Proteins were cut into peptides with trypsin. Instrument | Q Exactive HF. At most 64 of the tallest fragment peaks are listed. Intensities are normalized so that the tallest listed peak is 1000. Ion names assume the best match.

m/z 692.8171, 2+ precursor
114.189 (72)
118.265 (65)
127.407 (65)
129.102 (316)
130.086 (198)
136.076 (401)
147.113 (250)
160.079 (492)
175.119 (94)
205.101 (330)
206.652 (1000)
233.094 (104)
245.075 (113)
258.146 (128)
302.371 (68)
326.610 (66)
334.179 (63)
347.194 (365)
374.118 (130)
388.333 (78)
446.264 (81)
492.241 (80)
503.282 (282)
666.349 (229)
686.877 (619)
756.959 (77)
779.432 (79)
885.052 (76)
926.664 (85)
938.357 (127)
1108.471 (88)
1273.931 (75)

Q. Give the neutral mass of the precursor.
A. 1383.620 Da, from (m/z − 1.00728) × 2.

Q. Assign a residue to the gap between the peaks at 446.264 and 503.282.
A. The separation is 57.018, consistent with glycine (G) at residue mass 57.021.

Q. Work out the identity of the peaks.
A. y1-H2O = 129.10 | y1-NH3 = 130.09 | imm. Y = 136.08 | y1 = 147.11 | a2 = 205.10 | b2 = 233.09 | y2-H2O = 258.15 | int(IYG) = 334.18 | y3 = 347.19 | int(DEE) = 374.12 | y4 = 446.26 | y5 = 503.28 | y6 = 666.35 | y7 = 779.43

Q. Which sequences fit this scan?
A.
* MTDEEIYGVAEK, probability 0.99